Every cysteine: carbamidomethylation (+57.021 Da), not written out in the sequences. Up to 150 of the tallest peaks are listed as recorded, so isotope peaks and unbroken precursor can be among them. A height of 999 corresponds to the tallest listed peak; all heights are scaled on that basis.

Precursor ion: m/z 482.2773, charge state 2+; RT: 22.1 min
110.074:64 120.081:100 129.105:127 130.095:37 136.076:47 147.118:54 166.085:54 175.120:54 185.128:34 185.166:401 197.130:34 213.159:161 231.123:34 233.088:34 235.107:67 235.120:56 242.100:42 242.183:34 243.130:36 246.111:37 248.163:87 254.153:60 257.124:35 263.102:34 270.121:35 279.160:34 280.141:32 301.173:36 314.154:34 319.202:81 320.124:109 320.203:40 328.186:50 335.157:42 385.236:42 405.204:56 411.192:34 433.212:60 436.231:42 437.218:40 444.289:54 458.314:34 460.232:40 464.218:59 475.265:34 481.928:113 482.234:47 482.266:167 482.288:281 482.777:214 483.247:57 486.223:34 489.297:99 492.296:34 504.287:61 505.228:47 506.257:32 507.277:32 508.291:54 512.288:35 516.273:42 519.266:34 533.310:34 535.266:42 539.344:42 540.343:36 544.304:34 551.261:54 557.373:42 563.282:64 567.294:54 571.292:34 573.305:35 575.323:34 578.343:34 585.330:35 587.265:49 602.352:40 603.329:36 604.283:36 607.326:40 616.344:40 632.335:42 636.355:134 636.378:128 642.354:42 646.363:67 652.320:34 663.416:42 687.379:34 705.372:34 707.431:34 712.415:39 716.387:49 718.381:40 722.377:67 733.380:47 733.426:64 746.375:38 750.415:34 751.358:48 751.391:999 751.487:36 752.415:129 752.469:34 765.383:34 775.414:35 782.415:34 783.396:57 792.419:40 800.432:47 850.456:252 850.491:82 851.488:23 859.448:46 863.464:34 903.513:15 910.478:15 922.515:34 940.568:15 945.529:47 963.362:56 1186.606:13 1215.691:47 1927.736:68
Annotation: 120.081 imm F, 185.166 a(2), 213.159 b(2), 248.163 y(2), 319.202 y(3), 320.124 int(DFG), 320.203 y(3) 13C, 328.186 b(3), 489.297 y(5), 636.378 y(6), 716.387 b(7), 733.380 y(7)-H2O, 751.391 y(7), 850.456 y(8)
Assignment: LVDFGLATK
Match confidence: very high
Modifications: none; Molecular formula: C45H74N10O13; Calculated mass: 962.5437 Da; Precursor neutral mass: 962.540 Da

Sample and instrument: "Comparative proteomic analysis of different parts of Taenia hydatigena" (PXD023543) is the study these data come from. Origin (species): Taenia hydatigena. Proteolysis: trypsin. The mass spectrometer used for acquisition was TripleTOF 5600.